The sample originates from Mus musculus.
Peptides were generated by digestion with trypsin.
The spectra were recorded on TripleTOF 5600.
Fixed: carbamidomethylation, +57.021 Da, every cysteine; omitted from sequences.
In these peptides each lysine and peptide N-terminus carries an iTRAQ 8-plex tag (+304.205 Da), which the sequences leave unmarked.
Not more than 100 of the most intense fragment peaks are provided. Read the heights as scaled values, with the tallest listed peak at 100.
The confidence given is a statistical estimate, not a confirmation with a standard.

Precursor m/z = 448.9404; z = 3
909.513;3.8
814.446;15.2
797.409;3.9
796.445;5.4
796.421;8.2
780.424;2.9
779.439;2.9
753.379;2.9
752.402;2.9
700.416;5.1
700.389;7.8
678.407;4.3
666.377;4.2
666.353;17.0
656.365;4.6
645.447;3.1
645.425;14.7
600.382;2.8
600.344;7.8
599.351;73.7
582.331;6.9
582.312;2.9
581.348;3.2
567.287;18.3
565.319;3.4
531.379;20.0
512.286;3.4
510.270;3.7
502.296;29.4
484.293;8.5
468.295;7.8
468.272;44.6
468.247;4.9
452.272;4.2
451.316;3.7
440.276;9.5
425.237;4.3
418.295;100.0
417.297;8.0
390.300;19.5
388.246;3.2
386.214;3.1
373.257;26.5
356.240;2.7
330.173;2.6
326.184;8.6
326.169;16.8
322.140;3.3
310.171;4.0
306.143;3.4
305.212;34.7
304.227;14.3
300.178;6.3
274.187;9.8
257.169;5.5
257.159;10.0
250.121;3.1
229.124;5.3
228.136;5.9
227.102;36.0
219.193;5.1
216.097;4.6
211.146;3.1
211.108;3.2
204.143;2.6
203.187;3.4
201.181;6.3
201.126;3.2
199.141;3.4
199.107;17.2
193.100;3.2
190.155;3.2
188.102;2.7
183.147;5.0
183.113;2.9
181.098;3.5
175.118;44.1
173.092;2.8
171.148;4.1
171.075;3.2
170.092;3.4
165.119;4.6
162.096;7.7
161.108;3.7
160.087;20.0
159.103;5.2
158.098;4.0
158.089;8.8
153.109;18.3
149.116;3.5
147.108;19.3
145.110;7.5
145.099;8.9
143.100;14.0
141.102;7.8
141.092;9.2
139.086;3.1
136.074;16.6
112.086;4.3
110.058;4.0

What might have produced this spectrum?
IINTPEVVR
Estimated confidence: 99%

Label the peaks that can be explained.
[(175.118, "y1"), (274.187, "y2"), (373.257, "y3"), (502.296, "y4"), (599.351, "y5"), (300.178, "y5++"), (700.389, "y6"), (814.446, "y7"), (418.295, "b1"), (531.379, "b2"), (645.425, "b3"), (257.159, "y2-NH3"), (484.293, "y4-H2O"), (581.348, "y5-H2O"), (582.331, "y5-NH3"), (796.421, "y7-H2O"), (797.409, "y7-NH3"), (909.513, "y8-H2O"), (390.300, "a1"), (181.098, "int. TP-H2O"), (188.102, "int. NT-CO"), (199.107, "int. TP"), (216.097, "int. NT"), (227.102, "int. PE"), (228.136, "int. IN"), (326.169, "int. PEV"), (425.237, "int. PEVV"), (112.086, "imm(R-NH3)"), (305.212, "intact tag")]